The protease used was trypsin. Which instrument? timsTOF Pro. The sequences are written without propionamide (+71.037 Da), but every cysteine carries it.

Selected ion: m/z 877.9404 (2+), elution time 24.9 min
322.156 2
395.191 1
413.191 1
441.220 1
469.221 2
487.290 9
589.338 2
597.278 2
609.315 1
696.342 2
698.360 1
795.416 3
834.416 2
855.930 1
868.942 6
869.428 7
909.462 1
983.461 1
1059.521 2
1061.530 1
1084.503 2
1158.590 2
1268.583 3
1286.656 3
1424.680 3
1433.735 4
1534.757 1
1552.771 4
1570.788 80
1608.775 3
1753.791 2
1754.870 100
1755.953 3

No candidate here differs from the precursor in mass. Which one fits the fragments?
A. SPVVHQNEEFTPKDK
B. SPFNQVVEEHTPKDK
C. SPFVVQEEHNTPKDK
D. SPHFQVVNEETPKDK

Choice D, SPHFQVVNEETPKDK. b and y ions matched in the spectrum: 5 for A, 6 for B, 5 for C and 15 for D.

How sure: 99%
Annotated peaks: 1754.870 precursor; 1570.788 y13; 487.290 y4; 869.428 precursor-NH3²⁺; 868.942 precursor-H2O²⁺; 1433.735 y12; 1552.771 y13-H2O; 1286.656 y11; 795.416 b7; 1268.583 b11; 1608.775 b14; 1059.521 y9; 322.156 b3; 834.416 y14²⁺; 1158.590 y10; 696.342 b6; 597.278 b5; 469.221 b4; 909.462 b8; 413.191 internal HFQ; 609.315 internal PHFQV